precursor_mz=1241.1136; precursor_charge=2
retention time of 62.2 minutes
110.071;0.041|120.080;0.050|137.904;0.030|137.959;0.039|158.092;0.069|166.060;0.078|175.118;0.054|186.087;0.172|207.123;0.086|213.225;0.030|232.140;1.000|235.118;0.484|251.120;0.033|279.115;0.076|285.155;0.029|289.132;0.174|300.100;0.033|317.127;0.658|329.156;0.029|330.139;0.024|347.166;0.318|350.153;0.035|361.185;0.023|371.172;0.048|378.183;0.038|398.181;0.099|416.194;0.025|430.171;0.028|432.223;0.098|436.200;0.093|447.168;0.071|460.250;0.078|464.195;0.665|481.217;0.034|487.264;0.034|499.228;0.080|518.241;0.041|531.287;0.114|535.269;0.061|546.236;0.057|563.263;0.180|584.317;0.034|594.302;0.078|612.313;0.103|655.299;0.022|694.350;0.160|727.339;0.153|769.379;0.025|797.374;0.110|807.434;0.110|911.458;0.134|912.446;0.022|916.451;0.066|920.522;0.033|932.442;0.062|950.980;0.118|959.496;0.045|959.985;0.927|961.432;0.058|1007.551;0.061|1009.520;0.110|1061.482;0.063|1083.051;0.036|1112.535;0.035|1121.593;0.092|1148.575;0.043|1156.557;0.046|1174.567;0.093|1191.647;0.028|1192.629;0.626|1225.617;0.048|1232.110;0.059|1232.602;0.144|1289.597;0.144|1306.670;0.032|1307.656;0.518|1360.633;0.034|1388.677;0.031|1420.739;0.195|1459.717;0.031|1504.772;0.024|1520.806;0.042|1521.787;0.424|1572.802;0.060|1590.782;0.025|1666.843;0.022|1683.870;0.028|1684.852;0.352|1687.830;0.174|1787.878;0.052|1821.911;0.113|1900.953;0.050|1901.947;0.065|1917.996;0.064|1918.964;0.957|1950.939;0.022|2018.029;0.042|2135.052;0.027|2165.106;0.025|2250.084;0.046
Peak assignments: 175.118 = y1 +R; 232.140 = y2 +G; 347.166 = y3 +N[+0.9840]; 460.250 = y4 +L; 531.287 = y5 +A; 694.350 = y6 +Y; 807.434 = y7 +I; 920.522 = y8 +I; 1007.551 = y9 +S; 1121.593 = y10 +N; 1192.629 = y11 +A; 1307.656 = y12 +N[+0.9840]; 1420.739 = y13 +L; 1521.787 = y14 +T; 1684.852 = y15 +Y; 1821.911 = y16 +H; 911.458 = y16^2; 1918.964 = y17 +P; 959.985 = y17^2; 2018.029 = y18 +V; 1009.520 = y18^2; 2165.106 = y19 +F; 1083.051 = y19^2; 1148.575 = y20^2 +M; 186.087 = b2 +NA; 317.127 = b3 +M; 464.195 = b4 +F; 563.263 = b5 +V; 797.374 = b7 +PH; 1061.482 = b9 +YT; 1174.567 = b10 +L; 1289.597 = b11 +N[+0.9840]; 1360.633 = b12 +A; 1787.878 = b16; 1950.939 = b17 +Y; 2135.052 = b19 +AL; 2250.084 = b20 +N[+0.9840]; 329.156 = y3-18; 330.139 = y3-17; 1504.772 = y14-17; 1666.843 = y15-18; 1900.953 = y17-18; 1901.947 = y17-17; 950.980 = y17-18^2; 300.100 = b3-17; 447.168 = b4-17; 546.236 = b5-17; 1156.557 = b10-18; 158.092 = a2; 289.132 = a3; 436.200 = a4; 535.269 = a5; 769.379 = a7; 1232.110 = prec-18^2; 1232.602 = prec-17^2; 207.123 = internal-PH-28; 235.118 = internal-PH; 251.120 = internal-MF-28; 279.115 = internal-MF; 350.153 = internal-AMF; 378.183 = internal-MFV; 398.181 = internal-PHY; 499.228 = internal-PHYT; 612.313 = internal-PHYTL; 727.339 = internal-PHYTLN[+0.9840]; 110.071 = imm. H; 120.080 = imm. F
Rank 1: NAMFVPHYTLN[+0.9840]ANSIIYALN[+0.9840]GR (prob. 0.99)
Mass error: -1.3 ppm
Bonds covered: 20 of 21
Protein: Glycinin G2 (GY2, P04405)
Residues whose order the peaks leave open: N1-A2

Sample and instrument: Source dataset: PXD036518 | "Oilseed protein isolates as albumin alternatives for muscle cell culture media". Experimental condition: organism: Glycine max; material: soybean protein isolate; extract: alkaline extraction, acid precipitation, soluble at pH 7.2, ultrafiltration 3 kDa. The digesting enzyme was trypsin. Instrument: Orbitrap Exploris 480; fragmentation: HCD.